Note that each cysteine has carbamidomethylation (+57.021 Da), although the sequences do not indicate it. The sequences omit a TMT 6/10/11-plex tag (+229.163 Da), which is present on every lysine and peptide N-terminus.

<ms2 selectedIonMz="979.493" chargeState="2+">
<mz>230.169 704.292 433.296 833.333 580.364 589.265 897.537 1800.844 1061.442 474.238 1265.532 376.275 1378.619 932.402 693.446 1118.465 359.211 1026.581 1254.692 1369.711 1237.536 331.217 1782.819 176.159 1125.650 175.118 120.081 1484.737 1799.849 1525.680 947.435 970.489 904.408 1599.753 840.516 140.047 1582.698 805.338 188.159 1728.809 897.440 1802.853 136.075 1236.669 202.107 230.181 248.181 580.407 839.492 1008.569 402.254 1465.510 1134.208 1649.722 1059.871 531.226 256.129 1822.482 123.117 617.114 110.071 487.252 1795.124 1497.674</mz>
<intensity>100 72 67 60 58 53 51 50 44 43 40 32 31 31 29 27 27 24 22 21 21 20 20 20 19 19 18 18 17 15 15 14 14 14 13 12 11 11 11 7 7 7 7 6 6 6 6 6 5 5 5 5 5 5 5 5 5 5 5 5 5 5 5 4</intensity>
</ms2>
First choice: EDDDEVEGFLFGK 99%
Molecular formula: C82[13C]8H134N16[15N]2O30
Theoretical neutral mass: 1956.9722 Da
Share of listed intensity explained: 77%
Bonds covered: 12 of 12
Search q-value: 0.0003
Precursor neutral mass: 1956.971 Da
Order not shown by the fragments: none
Peak assignments: 120.08 (F immonium); 230.17 (tag ion); 331.22 (a1); 359.21 (b1); 376.28 (y1); 433.30 (y2); 474.24 (b2); 580.36 (y3); 589.27 (b3); 693.45 (y4); 704.29 (b4); 805.34 (a5); 833.33 (b5); 840.52 (y5); 897.54 (y6); 904.41 (a6); 932.40 (b6); 970.49 (parent-H2O++); 1008.57 (y7-H2O); 1026.58 (y7); 1061.44 (b7); 1118.47 (b8); 1125.65 (y8); 1236.67 (y9-H2O); 1237.54 (a9); 1254.69 (y9); 1265.53 (b9); 1369.71 (y10); 1378.62 (b10); 1484.74 (y11); 1525.68 (b11); 1582.70 (b12)

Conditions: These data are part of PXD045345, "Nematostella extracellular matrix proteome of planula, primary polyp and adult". The sample comes from Nematostella vectensis. The sample: material: decellularized mesoglea (extracellular matrix). Cleavage enzyme: trypsin. These spectra were measured on Q Exactive.